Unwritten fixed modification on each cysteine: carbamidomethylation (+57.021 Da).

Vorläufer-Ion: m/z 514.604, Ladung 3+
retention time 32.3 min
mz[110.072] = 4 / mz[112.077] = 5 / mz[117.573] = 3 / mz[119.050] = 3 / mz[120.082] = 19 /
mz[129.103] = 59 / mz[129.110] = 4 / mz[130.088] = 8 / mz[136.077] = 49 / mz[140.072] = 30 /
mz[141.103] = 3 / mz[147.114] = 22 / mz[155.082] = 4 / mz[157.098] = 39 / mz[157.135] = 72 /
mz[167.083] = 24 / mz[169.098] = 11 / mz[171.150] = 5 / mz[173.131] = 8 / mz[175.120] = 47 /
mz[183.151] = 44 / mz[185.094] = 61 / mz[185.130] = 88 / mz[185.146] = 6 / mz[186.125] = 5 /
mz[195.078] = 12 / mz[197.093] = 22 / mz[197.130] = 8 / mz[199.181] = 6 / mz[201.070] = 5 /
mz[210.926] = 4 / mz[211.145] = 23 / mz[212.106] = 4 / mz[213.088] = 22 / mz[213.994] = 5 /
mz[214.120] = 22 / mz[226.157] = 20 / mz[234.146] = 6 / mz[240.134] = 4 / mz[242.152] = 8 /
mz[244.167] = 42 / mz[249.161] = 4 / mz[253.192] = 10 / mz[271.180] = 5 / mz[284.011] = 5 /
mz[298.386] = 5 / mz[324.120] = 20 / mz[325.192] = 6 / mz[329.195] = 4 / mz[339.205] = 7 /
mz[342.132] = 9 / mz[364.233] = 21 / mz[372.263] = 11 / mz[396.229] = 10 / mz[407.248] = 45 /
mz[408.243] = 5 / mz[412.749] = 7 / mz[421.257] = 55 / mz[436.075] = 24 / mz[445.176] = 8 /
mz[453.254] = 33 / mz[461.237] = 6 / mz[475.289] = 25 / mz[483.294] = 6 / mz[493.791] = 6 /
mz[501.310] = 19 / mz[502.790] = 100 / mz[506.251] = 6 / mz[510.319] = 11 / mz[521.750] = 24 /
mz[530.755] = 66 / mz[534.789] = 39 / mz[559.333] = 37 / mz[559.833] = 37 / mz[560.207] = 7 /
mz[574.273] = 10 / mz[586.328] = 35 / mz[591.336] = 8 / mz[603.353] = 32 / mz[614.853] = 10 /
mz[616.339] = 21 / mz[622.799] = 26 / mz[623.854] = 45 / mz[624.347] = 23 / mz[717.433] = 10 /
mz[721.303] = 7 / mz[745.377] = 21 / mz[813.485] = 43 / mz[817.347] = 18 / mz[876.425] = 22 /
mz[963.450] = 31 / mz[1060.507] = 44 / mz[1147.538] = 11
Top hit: IALPSPSMEDEKPK (prob. 99%)
Formula: C67H112N16O23S
Order not fixed by the main ion series: I1-A2
Fragment ions: 147.114 = y1; 244.167 = y2; 372.263 = y3; 501.310 = y4; 616.339 = y5; 745.377 = y6; 876.425 = y7; 963.450 = y8; 1060.507 = y9; 530.755 = y9^2+; 1147.538 = y10; 574.273 = y10^2+; 622.799 = y11^2+; 185.130 = b2; 129.103 = y1-18; 130.088 = y1-17; 226.157 = y2-18; 483.294 = y4-18; 242.152 = y4-18^2+; 521.750 = y9-18^2+; 157.135 = a2; 445.176 = internal PSME; 560.207 = internal PSMED

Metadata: Sample from Homo sapiens. Frag. method: HCD.